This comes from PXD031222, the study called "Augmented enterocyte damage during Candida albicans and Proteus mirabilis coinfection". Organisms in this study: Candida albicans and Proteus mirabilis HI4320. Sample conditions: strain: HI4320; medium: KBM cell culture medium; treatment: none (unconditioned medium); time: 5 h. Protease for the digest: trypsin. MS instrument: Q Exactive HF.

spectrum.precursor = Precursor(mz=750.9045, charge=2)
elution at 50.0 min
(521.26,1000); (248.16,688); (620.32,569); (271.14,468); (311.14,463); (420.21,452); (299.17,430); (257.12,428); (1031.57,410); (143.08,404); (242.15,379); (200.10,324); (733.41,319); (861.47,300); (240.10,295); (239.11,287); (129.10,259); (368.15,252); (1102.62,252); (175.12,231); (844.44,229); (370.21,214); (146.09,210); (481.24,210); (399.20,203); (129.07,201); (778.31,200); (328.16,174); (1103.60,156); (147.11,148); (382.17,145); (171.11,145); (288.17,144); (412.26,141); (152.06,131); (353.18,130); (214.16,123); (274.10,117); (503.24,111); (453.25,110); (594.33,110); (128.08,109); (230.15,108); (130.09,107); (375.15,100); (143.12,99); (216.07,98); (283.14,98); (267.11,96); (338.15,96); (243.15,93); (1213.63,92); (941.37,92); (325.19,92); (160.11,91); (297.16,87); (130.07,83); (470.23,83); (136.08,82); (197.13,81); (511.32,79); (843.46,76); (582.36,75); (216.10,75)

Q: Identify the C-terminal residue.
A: Lysine, symbol K.

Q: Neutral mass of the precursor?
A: Take the m/z, subtract 1.00728, multiply what remains by 2, and you get 1499.794 Da.

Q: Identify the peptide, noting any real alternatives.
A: AAQQAGIQIVTGDTK
Assignment confidence: firm
Next best: none

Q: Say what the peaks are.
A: 129.07 int AG, 129.10 y1-18, 130.09 y1-17, 143.08 b2, 143.12 int GI-28, 147.11 y1, 171.11 int GI, 200.10 int AQ, 214.16 int IQ-28, 230.15 y2-18, 242.15 int IQ, 243.15 a3, 248.16 y2, 257.12 int QQ, 271.14 b3, 274.10 int TGD, 299.17 int GIQ, 328.16 int AQQ, 370.21 int QAGI, 375.15 int TGDT, 382.17 b4-17, 399.20 b4, 412.26 int GIQI, 420.21 y4, 470.23 b5, 503.24 y5-18, 521.26 y5, 620.32 y6, 733.41 y7, 843.46 y8-18, 844.44 y8-17, 861.47 y8, 1031.57 y10, 1102.62 y11, 1213.63 y12-17

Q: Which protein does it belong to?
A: Hydrogenase formation protein (hypE, B4F2X6, Proteus mirabilis), residues 122 to 136.

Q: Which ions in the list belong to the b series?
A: b2, b3, b4 and b5.

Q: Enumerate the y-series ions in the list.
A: y1, y2, y4, y5, y6, y7, y8, y10 and y11.